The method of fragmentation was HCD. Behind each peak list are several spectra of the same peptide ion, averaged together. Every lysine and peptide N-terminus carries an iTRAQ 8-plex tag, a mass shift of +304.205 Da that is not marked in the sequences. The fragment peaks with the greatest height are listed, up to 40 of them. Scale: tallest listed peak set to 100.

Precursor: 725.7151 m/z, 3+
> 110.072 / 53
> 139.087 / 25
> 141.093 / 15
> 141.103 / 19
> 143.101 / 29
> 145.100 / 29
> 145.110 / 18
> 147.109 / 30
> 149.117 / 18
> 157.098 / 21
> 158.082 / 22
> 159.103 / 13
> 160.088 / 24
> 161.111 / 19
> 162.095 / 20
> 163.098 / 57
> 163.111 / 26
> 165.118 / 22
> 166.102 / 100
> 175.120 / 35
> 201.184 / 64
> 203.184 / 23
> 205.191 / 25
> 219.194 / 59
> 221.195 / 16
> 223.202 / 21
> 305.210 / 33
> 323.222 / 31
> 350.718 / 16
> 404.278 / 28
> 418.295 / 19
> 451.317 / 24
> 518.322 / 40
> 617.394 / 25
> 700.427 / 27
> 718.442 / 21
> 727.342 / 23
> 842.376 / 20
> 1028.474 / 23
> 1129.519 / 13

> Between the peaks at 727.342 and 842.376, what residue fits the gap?
Observed difference: 115.034. Matching residue: aspartate (D). Residue mass: 115.027.

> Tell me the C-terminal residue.
Arginine (R)

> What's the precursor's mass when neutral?
2174.123 Da, where the mass equals 3 times (m/z − 1.00728).

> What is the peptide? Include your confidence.
- VNVTINTTSVDTNHAER	99%

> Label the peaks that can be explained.
110.07 Imm-H, 175.12 y1, 305.21 cleaved tag, 404.28 b1, 518.32 b2, 617.39 b3, 700.43 b4-H2O, 718.44 b4, 727.34 y6, 842.38 y7, 1028.47 y9, 1129.52 y10

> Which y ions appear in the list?
y1, y6, y7, y9 and y10.

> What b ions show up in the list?
b1, b2, b3 and b4.